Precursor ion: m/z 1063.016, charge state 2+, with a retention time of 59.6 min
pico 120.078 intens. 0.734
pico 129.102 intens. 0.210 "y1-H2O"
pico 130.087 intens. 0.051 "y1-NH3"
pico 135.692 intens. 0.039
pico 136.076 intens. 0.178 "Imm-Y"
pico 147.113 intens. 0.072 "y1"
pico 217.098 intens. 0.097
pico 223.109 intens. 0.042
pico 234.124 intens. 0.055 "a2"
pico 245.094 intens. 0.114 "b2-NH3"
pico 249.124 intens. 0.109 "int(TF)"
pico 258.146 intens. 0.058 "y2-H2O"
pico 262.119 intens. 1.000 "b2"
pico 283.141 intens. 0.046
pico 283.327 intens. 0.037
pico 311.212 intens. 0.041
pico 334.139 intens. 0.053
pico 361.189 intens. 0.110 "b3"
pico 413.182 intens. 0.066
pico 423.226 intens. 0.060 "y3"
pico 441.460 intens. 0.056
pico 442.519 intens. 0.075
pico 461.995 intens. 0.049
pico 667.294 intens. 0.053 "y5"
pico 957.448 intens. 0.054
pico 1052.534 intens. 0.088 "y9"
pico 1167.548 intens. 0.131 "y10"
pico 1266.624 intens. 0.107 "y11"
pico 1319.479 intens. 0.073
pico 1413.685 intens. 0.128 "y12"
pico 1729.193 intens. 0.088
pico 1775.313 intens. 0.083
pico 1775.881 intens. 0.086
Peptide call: FNVSYTFVDGSKIEDFEK
Confidence: 99%
Chemical formula: C98H141N21O32
Monoisotopic mass: 2124.0052 Da
Intensity explained: 60%
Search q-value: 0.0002
Protein: Aminotransferase class I/II-fold pyridoxal phosphate-dependent enzyme (FUT82_05765, A0AAE6IUN4)
Residues: 128-145
Measured neutral mass: 2124.017 Da

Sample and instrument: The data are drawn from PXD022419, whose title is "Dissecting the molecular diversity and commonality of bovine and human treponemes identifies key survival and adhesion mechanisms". The sample: material: cell pellet. Cleavage enzyme: trypsin. MS used: Q Exactive.